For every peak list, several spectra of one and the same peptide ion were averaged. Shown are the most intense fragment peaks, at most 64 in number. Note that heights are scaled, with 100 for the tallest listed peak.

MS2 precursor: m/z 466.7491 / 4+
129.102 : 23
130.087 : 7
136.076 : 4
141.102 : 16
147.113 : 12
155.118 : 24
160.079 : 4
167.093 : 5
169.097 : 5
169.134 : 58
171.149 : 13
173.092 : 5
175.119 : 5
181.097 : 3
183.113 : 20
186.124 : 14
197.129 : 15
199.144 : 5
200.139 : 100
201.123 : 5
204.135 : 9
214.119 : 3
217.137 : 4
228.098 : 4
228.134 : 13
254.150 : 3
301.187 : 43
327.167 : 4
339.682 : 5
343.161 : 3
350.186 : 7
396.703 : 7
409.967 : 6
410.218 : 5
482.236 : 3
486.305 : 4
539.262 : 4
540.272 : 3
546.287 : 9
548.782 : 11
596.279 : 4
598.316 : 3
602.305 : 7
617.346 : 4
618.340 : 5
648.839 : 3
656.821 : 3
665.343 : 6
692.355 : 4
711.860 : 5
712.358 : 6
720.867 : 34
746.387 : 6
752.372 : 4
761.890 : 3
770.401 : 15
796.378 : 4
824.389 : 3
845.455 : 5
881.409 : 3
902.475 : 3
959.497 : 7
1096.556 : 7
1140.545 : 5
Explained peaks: a2 (200.14), y14^2 (720.87), y15^2 (770.40), y2-H2O (186.12), b2 (228.13), y10^2 (548.78), y16^3 (546.29), y2 (204.14), y9 (959.50), y10 (1096.56), y7 (746.39), y14-NH3^2 (712.36), y16^4 (409.97), y14-H2O^2 (711.86), y16^4 iso1 (410.22), y8 (845.46), y6 (617.35), y5 (486.31), y13^2 (692.36), y12^2 (648.84), y11^2 (598.32), internal PVG (254.15), internal NVE (343.16), y10-NH3^2 (540.27), y15-NH3^2 (761.89)
Match: NIPVGSTVHNVEMKPGKG (confidence 99%)
Modified residues: none
Molecular formula: C80H134N24O25S
Calculated monoisotopic mass: 1862.9673 Da
Matched intensity: 44%
Protein: Large ribosomal subunit protein uL2 (rplB, P60422)
Residues: 134-151

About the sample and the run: The sample was obtained from Escherichia coli. Fragmentation used: HCD.